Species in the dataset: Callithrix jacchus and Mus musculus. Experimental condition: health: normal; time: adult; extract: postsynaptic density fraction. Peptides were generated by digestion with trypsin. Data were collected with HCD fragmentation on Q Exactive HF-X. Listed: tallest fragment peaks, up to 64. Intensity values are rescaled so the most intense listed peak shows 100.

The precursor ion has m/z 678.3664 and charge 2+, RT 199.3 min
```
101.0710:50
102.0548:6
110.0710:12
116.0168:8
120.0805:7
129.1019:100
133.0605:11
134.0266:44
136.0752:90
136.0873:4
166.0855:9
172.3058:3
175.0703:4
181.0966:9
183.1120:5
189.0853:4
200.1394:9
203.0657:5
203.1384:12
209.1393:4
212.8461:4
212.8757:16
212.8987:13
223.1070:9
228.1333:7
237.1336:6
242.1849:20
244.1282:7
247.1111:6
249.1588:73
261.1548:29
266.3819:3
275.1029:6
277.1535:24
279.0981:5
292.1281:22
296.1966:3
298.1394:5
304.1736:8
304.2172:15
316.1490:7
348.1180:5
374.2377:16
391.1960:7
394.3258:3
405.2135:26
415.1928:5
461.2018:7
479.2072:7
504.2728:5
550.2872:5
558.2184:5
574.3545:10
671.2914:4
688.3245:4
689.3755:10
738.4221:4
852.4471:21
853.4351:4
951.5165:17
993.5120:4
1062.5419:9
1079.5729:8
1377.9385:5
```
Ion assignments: imm Q = 101.0710 | y1 = 133.0605 | imm Y = 136.0752 | int(DS-CO) = 175.0703 | int(QV-CO) = 200.1394 | int(DS) = 203.0657 | int(QV) = 228.1333 | int(LK) = 242.1849 | y2-NH3 = 244.1282 | a2 = 249.1588 | y2 = 261.1548 | b2 = 277.1535 | int(YD) = 279.0981 | int(YQ) = 292.1281 | int(DSI-H2O) = 298.1394 | int(DSI) = 316.1490 | y3 = 374.2377 | int(YQV) = 391.1960 | b3 = 405.2135 | b4 = 504.2728 | y5 = 574.3545 | y6 = 689.3755 | y7 = 852.4471 | y8 = 951.5165 | y9-NH3 = 1062.5419 | y9 = 1079.5729
Best candidate: IYQVYDSILKN 0.99
Modifications: none
Molecular formula: C63H98N14O19
Theoretical neutral mass: 1354.7133 Da
Mass error: +3.7 ppm
Intensity explained: 57%
Bonds covered: 8 of 10
Precursor neutral mass: 1354.718 Da
Specificity: one end was not made by the enzyme
Residues the ladder does not order: I1-Y2, S7-I8